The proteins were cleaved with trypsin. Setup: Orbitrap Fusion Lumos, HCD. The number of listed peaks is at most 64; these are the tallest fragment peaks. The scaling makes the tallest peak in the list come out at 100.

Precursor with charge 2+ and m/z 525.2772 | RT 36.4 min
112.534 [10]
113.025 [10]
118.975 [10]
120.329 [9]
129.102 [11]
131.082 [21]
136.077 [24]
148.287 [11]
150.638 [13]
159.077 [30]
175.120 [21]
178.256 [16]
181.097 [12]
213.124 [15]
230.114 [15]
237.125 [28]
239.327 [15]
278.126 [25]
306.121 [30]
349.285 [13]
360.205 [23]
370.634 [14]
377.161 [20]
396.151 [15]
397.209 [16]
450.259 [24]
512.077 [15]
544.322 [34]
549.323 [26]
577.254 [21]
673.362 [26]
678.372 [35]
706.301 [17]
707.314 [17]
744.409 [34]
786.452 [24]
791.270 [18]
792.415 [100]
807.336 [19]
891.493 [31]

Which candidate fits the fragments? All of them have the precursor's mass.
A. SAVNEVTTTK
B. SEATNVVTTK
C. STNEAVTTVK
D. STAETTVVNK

A, namely SAVNEVTTTK. Compare the matched b and y ions: 5 for A, 0 for B, 0 for C and 0 for D.

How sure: secure, 99%
What each peak is: 450.259: y4, 549.323: y5, 678.372: y6, 792.415: y7, 159.077: b2, 129.102: y1-18, 131.082: a2